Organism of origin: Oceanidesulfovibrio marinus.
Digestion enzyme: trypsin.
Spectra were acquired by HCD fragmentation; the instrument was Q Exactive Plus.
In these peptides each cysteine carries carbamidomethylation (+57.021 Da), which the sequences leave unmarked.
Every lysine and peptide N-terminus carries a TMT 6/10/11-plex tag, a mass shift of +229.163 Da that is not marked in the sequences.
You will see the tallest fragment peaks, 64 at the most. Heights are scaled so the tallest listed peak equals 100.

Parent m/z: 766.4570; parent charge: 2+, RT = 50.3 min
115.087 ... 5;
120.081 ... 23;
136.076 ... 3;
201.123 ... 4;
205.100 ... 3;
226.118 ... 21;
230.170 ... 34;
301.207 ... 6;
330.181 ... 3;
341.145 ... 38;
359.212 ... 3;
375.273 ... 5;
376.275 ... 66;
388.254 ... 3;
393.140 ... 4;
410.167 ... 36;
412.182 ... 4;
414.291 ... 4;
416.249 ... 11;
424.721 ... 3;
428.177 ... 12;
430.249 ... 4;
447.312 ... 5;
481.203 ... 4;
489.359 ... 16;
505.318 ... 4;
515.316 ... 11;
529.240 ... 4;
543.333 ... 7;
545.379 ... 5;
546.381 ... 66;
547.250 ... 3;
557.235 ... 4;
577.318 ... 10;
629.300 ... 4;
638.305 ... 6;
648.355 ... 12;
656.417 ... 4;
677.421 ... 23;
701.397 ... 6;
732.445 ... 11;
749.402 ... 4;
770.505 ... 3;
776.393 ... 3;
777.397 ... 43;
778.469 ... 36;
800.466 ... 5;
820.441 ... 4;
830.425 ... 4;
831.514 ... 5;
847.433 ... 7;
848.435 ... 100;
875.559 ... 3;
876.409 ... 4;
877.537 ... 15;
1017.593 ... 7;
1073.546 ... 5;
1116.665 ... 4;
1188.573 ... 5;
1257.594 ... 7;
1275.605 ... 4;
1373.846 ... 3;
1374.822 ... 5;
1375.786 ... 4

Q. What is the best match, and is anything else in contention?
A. WVWVGAVEK
How sure: 99%

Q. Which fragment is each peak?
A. 230.17 whole tag | 376.28 y1 | 388.25 a1 | 416.25 b1 | 505.32 y2 | 515.32 b2 | 701.40 b3 | 732.45 y5 | 800.47 b4 | 831.51 y6 | 1017.59 y7 | 1116.67 y8

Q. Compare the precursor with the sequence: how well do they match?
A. Referenced to the computed m/z of 766.4555, the error is +2.0 ppm.

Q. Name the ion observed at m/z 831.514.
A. The ion at m/z 831.514 is y6, corresponding to the last 6 residues (VGAVEK), charge 1+.